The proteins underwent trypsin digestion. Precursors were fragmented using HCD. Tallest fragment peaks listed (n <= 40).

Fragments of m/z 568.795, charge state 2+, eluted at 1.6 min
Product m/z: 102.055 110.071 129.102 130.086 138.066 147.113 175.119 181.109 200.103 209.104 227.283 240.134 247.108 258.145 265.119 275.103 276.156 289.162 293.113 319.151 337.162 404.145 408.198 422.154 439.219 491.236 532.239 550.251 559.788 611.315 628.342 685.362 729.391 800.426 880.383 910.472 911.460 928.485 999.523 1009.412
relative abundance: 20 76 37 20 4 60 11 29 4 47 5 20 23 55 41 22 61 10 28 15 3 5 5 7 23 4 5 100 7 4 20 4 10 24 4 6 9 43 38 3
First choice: HAQATPLENR (confident, 99%)
Chemical formula: C47H77N17O16
Intensity explained: 42%
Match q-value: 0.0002
Precursor neutral mass: 1135.575 Da
Specificity: one end was not made by the enzyme
Peak annotations: 110.071 [H immonium], 209.104 [b2], 928.485 [y8], 999.523 [y9], 181.109 [a2], 800.426 [y7], 628.342 [y5], 102.055 [E immonium], 319.151 [b3-H2O], 175.119 [y1], 289.162 [y2], 729.391 [y6], 911.460 [y8-NH3], 559.788 [parent-H2O++], 910.472 [y8-H2O], 408.198 [b4], 611.315 [y5-NH3], 491.236 [b5-H2O], 337.162 [b3]